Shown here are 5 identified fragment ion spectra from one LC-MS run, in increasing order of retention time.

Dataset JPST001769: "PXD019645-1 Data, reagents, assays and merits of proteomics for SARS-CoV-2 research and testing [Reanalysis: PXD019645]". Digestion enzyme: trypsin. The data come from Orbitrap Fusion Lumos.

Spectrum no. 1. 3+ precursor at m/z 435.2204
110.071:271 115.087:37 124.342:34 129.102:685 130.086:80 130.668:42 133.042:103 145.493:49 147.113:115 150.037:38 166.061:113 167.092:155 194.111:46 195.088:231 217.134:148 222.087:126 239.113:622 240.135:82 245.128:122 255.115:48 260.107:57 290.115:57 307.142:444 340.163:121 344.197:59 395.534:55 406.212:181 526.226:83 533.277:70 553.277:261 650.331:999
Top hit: THTGEKPFVC(cam)K
Conf.: very strong
Mass error: +0.2 ppm; Intensity explained: 81%; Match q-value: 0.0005
Fragment annotation: 110.07 = imm. H | 129.10 = y1-H2O | 130.09 = y1-NH3 | 133.04 = imm. C(cam) | 147.11 = y1 | 217.13 = int. PF-CO | 239.11 = b2 | 245.13 = int. PF | 260.11 = int. VC(cam) | 290.12 = y2-NH3 | 307.14 = y2 | 340.16 = b3 | 344.20 = int. PFV | 406.21 = y3 | 526.23 = b5 | 533.28 = y9++ | 553.28 = y4 | 650.33 = y5

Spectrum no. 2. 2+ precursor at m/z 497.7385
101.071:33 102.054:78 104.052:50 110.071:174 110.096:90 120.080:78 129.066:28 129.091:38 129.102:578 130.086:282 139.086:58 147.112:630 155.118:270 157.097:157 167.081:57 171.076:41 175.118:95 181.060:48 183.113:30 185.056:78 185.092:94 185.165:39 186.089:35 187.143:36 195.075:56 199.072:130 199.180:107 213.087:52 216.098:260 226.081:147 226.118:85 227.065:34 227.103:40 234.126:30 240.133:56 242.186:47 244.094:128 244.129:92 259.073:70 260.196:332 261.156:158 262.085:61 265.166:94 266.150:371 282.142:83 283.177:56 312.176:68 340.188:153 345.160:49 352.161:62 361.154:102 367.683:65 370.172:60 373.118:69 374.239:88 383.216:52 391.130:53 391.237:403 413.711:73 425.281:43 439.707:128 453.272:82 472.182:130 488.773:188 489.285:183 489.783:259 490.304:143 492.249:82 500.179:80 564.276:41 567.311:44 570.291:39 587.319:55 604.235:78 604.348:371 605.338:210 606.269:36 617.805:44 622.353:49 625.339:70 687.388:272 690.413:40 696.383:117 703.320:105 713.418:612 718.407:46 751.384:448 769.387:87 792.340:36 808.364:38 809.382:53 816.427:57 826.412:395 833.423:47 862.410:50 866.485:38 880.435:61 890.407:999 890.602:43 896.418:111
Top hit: NEM(ox)NVMLK
Conf.: very strong
Mass error: +0.1 ppm; Intensity explained: 38%; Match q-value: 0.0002
Fragment annotation: 102.05 = imm. E | 104.05 = imm. M | 129.10 = y1-H2O | 130.09 = y1-NH3 | 147.11 = y1 | 216.10 = a2 | 226.08 = b2-H2O | 227.07 = b2-NH3 | 242.19 = y2-H2O | 244.09 = b2 | 260.20 = y2 | 345.16 = int. NVM | 361.15 = int. M(ox)NV | 367.68 = y6-NH3++ | 373.12 = b3-H2O | 391.13 = b3 | 391.24 = y3 | 490.30 = y4 | 587.32 = y5-NH3 | 604.24 = b5 | 604.35 = y5 | 687.39 = y6-CH4SO | 751.38 = y6 | 816.43 = y7-CH4SO | 862.41 = y7-H2O | 880.44 = y7

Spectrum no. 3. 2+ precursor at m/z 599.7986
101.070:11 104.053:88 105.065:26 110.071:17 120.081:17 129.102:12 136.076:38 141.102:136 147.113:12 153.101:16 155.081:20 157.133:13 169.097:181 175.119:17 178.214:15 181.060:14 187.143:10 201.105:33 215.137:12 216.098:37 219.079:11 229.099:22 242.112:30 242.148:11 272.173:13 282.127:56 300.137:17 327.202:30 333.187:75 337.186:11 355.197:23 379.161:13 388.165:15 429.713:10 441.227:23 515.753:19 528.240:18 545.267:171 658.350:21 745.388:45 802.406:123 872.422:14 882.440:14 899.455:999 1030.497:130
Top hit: APMPGSLPDSAR
Conf.: very strong
Mass error: +1.2 ppm; Intensity explained: 85%; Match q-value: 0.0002
Fragment annotation: 104.05 = imm. M | 141.10 = a2 | 155.08 = int. PG | 169.10 = b2 | 175.12 = y1 | 201.11 = int. PM-CO | 229.10 = int. PM | 242.11 = int. PGS | 282.13 = b3-H2O | 300.14 = b3 | 333.19 = y3 | 355.20 = int. PGSL | 441.23 = y9-H2O++ | 515.75 = y10++ | 528.24 = y5-NH3 | 545.27 = y5 | 658.35 = y6 | 745.39 = y7 | 802.41 = y8 | 899.46 = y9 | 1030.50 = y10

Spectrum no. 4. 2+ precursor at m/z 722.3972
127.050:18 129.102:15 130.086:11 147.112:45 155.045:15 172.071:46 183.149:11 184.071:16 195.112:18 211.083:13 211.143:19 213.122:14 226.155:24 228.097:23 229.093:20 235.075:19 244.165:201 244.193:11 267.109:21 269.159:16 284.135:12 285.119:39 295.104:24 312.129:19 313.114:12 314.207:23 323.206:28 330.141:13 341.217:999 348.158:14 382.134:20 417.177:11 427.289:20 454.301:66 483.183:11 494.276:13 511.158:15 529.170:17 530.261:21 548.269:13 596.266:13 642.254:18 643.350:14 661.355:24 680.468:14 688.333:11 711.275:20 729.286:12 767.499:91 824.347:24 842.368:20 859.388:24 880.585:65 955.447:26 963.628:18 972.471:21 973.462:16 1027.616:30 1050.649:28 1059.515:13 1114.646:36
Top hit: GNGTSM(ox)ISLIIPPK
Conf.: very strong
Mass error: -0.3 ppm; Intensity explained: 79%; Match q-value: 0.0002
Fragment annotation: 129.10 = y1-H2O | 130.09 = y1-NH3 | 147.11 = y1 | 155.05 = b2-NH3 | 172.07 = b2 | 183.15 = int. IP-CO | 195.11 = int. PP | 211.08 = b3-H2O | 211.14 = int. IP | 226.16 = y2-H2O | 229.09 = b3 | 235.08 = int. SM(ox) | 244.17 = y2 | 312.13 = b4-H2O | 313.11 = b4-NH3 | 314.21 = int. ISL | 323.21 = y3-H2O | 330.14 = b4 | 341.22 = y3 | 348.16 = int. SM(ox)I | 417.18 = b5 | 427.29 = int. ISLI | 454.30 = y4 | 680.47 = y6 | 767.50 = y7 | 859.39 = b9-H2O | 880.59 = y8 | 972.47 = b10-H2O | 973.46 = b10-NH3 | 1027.62 = y9 | 1050.65 = y10-CH4SO | 1114.65 = y10

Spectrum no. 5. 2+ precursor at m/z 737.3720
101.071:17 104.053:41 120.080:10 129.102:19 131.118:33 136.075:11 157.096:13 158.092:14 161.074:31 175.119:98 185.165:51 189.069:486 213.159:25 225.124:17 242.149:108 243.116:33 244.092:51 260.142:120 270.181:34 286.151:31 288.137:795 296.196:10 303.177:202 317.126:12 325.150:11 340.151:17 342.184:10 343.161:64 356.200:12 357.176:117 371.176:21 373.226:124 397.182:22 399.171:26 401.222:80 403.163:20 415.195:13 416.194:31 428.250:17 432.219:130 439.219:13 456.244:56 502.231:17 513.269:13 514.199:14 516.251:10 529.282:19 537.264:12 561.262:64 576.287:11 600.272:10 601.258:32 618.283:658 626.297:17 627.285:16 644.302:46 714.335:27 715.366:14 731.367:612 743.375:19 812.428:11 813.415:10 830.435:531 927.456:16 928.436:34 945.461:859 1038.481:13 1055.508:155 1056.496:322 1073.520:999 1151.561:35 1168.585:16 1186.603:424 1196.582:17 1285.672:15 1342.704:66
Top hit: MGVIQDVLGEEQR
Conf.: very strong
Mass error: +0.1 ppm; Intensity explained: 94%; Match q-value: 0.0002
Fragment annotation: 101.07 = imm. Q | 104.05 = imm. M | 129.10 = int. GV-CO | 157.10 = int. GV | 158.09 = y1-NH3 | 161.07 = a2 | 175.12 = y1 | 185.17 = int. VI-CO | 189.07 = b2 | 213.16 = int. VI | 242.15 = int. IQ | 244.09 = int. QD | 260.14 = a3 | 270.18 = int. GVI | 286.15 = y2-NH3 | 288.14 = b3 | 303.18 = y2 | 343.16 = int. QDV | 357.18 = int. IQD | 373.23 = a4 | 401.22 = b4 | 415.20 = y3-NH3 | 432.22 = y3 | 456.24 = int. VIQD | 529.28 = b5 | 537.26 = y9++ | 561.26 = y4 | 600.27 = y5-H2O | 601.26 = y5-NH3 | 618.28 = y5 | 626.30 = b6-H2O | 627.29 = b6-NH3 | 644.30 = b6 | 714.34 = y6-NH3 | 731.37 = y6 | 743.38 = b7 | 812.43 = y7-H2O | 813.42 = y7-NH3 | 830.44 = y7 | 927.46 = y8-H2O | 928.44 = y8-NH3 | 945.46 = y8 | 1055.51 = y9-H2O | 1056.50 = y9-NH3 | 1073.52 = y9 | 1168.59 = y10-H2O | 1186.60 = y10 | 1285.67 = y11 | 1342.70 = y12